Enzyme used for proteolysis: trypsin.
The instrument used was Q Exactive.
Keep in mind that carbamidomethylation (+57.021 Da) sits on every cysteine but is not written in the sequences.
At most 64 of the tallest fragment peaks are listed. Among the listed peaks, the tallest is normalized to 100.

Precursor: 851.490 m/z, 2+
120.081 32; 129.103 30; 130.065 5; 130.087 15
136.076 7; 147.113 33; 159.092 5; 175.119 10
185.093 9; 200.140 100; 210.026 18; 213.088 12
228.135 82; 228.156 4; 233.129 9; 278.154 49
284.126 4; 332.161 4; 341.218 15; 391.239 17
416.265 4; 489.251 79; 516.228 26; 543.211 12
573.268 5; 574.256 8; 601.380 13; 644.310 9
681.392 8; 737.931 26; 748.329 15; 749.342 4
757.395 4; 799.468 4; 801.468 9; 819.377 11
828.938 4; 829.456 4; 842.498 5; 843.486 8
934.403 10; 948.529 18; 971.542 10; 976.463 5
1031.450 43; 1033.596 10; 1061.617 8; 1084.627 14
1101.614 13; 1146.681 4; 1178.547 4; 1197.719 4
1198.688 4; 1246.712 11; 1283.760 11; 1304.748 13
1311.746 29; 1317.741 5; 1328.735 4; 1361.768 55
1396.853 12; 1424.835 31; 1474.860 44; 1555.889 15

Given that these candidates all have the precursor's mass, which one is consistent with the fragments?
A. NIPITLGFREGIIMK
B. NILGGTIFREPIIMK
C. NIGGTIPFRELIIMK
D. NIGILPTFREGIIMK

B: NILGGTIFREPIIMK. Matched b and y ions: 9 for A, 17 for B, 10 for C and 10 for D.

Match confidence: 99%
Peak annotations: 147.113 -> y1 | 278.154 -> y2 | 391.239 -> y3 | 601.380 -> y5 | 1033.596 -> y8 | 1146.681 -> y9 | 1304.748 -> y11 | 1361.768 -> y12 | 681.392 -> y12++ | 1474.860 -> y13 | 737.931 -> y13++ | 228.135 -> b2 | 341.218 -> b3 | 1101.614 -> b10 | 1198.688 -> b11 | 1311.746 -> b12 | 1424.835 -> b13 | 1555.889 -> b14 | 129.103 -> y1-H2O | 130.087 -> y1-NH3 | 200.140 -> a2 | 1283.760 -> a12 | 842.498 -> parent-H2O++ | 120.081 -> Imm-F